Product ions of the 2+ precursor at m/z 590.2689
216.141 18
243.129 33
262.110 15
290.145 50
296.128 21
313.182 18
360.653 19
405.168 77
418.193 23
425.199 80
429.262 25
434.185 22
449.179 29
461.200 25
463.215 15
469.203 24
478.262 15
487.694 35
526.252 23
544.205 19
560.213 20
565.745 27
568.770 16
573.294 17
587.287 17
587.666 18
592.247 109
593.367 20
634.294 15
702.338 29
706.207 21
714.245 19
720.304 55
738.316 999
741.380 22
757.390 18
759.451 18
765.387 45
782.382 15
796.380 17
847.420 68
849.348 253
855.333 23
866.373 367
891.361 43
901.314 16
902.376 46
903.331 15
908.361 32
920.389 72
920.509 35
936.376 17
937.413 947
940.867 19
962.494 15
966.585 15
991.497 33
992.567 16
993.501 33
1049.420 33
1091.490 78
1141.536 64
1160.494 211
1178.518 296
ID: EIAQFWDDR
P(correct): 0.99
Runners-up: n/a
Mods: none | Theoretical neutral mass: 1178.5356 Da | Error: -10.5 ppm | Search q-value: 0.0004 | Species: Periconia digitata | Residues whose order the peaks leave open: E1-I2, D8-R9
Peak assignments: y2 at 290.145, y3 at 405.168, y4²⁺ at 296.128, y5 at 738.316, y6 at 866.373, y7 at 937.413, y7²⁺ at 469.203, b2 at 243.129, y5-H2O at 720.304, y5-H2O²⁺ at 360.653, y6-NH3 at 849.348, y7-NH3 at 920.389, b4-NH3 at 425.199, internal FWD at 449.179

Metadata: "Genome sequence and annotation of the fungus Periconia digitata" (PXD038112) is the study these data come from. Sample: Periconia digitata. Mycelium ground in liquid nitrogen, sequential Tris/NaCl/urea/guanidine extraction, reduction, alkylation, trypsin digestion, C18 cleanup; nanoUHPLC timsTOF Pro PASEF DDA, Aurora C18 column, 57 min gradient. Experimental condition: strain: Y3 (CNCM I-4278); material: mycelium. Digest: trypsin. Instrument used: timsTOF Pro.